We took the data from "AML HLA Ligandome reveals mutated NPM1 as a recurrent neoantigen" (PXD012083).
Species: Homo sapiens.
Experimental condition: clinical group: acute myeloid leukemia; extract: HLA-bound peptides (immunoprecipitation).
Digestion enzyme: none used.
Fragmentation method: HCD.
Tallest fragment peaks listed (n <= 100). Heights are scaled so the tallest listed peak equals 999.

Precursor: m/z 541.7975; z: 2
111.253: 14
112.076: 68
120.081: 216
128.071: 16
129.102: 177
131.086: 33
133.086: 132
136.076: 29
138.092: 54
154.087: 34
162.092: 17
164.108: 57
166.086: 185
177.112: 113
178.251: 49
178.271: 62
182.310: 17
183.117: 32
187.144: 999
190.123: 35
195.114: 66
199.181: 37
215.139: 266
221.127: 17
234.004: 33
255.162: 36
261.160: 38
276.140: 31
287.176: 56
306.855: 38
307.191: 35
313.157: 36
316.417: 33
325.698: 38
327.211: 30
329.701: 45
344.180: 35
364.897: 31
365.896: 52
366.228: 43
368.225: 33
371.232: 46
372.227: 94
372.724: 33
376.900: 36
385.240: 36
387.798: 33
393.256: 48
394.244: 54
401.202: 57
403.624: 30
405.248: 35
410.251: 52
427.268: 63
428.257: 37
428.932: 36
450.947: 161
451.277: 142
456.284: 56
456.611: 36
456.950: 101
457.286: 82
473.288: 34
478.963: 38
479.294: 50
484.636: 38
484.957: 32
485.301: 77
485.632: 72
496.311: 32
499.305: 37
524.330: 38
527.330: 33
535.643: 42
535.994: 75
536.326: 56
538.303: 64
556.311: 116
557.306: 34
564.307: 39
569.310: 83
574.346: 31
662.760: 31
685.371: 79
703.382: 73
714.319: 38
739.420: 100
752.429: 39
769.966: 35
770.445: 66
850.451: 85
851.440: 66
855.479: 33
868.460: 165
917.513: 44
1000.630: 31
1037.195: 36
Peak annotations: 166.086 is y1 +F; 313.157 is y2 +F; 569.310 is y4 +KQ; 739.420 is y6 +GI; 868.460 is y7 +E; 215.139 is b2 +TL; 344.180 is b3 +E; 401.202 is b4 +G; 770.445 is b7 +IKQ; 917.513 is b8 +F; 850.451 is y7-H2O; 851.440 is y7-NH3; 752.429 is b7-H2O; 187.144 is a2; 427.268 is int. GIKQ; 120.081 is imm F
Likeliest peptide: TLEGIKQFF - confident
Chemical formula: C52H79N11O14; Matched intensity: 38%; Bonds covered: 6 of 8; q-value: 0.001; Species: Homo sapiens; Precursor neutral mass: 1081.580 Da